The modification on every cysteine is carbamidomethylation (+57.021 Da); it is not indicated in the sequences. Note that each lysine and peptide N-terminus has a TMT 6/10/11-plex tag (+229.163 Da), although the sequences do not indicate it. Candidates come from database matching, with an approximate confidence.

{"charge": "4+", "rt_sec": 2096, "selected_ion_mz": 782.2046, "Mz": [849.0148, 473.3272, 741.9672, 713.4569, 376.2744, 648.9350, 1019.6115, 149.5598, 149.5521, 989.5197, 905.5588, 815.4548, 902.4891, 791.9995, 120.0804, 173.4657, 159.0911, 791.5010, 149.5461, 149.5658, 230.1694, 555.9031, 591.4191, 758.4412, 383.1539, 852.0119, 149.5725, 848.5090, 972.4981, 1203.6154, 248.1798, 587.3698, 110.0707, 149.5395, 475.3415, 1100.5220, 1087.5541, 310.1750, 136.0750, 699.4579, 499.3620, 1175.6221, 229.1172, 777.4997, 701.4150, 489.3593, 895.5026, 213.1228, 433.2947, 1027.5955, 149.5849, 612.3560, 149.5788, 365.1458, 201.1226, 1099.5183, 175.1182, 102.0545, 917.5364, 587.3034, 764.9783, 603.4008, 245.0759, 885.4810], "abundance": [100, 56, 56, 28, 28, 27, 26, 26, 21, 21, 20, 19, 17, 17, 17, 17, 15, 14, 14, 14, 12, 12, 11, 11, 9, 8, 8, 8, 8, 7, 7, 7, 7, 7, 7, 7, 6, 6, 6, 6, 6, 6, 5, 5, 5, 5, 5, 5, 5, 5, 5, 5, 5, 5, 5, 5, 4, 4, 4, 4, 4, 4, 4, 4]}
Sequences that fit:
1) KLALLLADEGVDLLDVSSGGNNPK [0.99]
Formula: C130[13C]12H240N31[15N]3O43
Mass error: -1.9 ppm
Bonds covered: 19 of 23
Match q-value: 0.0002
Taxon: Chaetomium thermophilum
Assignments: 102.0545: imm(E); 201.1226: DL-CO internal; 229.1172: DL internal; 230.1694: whole tag; 245.0759: DE internal; 376.2744: y1; 473.3272: y2; 499.3620: b5^2; 555.9031: b6^2; 587.3698: y3; 591.4191: b7^2; 648.9350: b8^2; 701.4150: y4; 713.4569: b9^2; 741.9672: b10^2; 758.4412: y5; 791.5010: b11^2; 791.9995: b11^2 13C; 815.4548: y6; 849.0148: b12^2; 902.4891: y7; 905.5588: b13^2; 972.4981: y8-NH3; 989.5197: y8; 1019.6115: b15^2; 1203.6154: y10

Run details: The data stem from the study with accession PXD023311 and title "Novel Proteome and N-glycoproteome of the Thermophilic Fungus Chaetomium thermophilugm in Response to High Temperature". The origin of the sample is Thermochaetoides thermophila. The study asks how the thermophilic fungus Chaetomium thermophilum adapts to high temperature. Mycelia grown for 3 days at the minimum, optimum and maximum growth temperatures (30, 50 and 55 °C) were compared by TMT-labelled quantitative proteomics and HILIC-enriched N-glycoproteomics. Mycelium ground in liquid nitrogen, phenol extraction, trypsin digestion, TMT-10plex labelling, high-pH reversed-phase fractionation; HILIC glycopeptide enrichment with PNGase F deglycosylation; nanoLC-MS/MS data-dependent acquisition on Orbitrap. The sample: strain: CGMCC 3.17990; material: mycelium; medium: CCM medium; time: 3 days growth; temperature: 30, 50 and 55 °C mixed in one TMT set; fraction: 9. The protease here was trypsin. Instrument: Q Exactive Plus (fragmentation by HCD).